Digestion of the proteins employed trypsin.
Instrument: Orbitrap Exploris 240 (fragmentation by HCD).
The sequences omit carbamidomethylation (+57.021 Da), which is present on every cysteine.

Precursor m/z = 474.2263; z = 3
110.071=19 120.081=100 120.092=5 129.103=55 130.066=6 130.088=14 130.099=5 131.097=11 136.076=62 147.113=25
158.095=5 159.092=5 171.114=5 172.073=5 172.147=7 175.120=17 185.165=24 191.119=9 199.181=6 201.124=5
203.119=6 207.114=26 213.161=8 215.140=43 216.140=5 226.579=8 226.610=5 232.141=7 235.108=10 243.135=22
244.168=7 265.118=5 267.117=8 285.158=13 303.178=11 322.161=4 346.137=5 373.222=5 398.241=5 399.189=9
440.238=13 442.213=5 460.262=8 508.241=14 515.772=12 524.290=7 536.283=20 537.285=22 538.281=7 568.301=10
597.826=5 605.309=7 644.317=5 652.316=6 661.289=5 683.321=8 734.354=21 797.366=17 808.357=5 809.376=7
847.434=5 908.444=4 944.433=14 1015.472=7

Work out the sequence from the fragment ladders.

Since the precursor at m/z 474.2263 has charge 3+, its neutral mass is 1419.657 Da.

With water plus a proton (19.018) as the starting point, the y ladder from the C-terminus reads:
y1 175.120: +156.102 = R
y2 232.141: +57.021 = G
y3 303.178: +71.037 = A
y4 440.238: +137.060 = H
y5 568.301: +128.063 = Q
y6 683.321: +115.020 = D
y7 797.366: +114.045 = N
y8 944.433: +147.067 = F
y9 1015.472: +71.039 = A
Taking the last y ion from MH+ leaves 405.19 = an unread stretch

From these steps alone: {405.19}AFNDQHAGR.

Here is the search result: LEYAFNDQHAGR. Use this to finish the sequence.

Gap 405.19 -> LEY (405.190)
The peptide's calculated mass is 1419.653 Da.

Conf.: confident, 99%
Assigned peaks: imm. H (110.071), imm. F (120.081), imm. Y (136.076), y(1)-NH3+ (158.095), y(1)+ (175.120), internal-YA-CO (207.114), a(2)+ (215.140), y(2)+ (232.141), internal-YA (235.108), b(2)+ (243.135), y(3)+ (303.178), y(7)++ (399.189), y(4)+ (440.238), y(9)++ (508.241), y(5)+ (568.301), y(6)+ (683.321), y(7)+ (797.366), y(8)+ (944.433), y(9)+ (1015.472)